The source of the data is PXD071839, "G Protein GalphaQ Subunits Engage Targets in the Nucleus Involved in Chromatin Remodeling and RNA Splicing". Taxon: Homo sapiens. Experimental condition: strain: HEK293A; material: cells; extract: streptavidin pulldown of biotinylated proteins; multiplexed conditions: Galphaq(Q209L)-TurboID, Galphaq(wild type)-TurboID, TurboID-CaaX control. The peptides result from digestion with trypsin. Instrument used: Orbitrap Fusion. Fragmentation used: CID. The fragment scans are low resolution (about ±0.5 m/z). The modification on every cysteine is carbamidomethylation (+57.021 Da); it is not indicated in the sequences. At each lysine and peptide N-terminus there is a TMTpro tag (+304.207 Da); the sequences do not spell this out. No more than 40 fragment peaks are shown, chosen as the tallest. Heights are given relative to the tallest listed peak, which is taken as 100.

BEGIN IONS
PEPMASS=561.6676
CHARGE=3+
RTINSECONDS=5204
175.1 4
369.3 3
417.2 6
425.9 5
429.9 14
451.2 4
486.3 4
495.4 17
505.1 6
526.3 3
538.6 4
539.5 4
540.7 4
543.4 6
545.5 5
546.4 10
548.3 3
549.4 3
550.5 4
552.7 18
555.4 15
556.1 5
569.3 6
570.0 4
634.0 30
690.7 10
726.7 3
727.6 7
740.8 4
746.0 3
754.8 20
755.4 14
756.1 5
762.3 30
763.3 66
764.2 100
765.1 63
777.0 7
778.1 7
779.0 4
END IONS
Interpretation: KLSAEELER (0.99)
PTMs: only the fixed ones | Molecular formula: C61[13C]14H129N15[15N]4O23 | Monoisotopic mass: 1681.9860 Da | Intensity explained: 16% | Bond coverage: 6 of 8 | Organism: Homo sapiens | Order taken from the database: L2-A4
Fragment annotation: y1 (175.1), b1(2+) (369.3), b4(2+) (505.1), y4 (546.4), b6(2+) (634.0), b7(2+) (690.7), b8(2+) (754.8)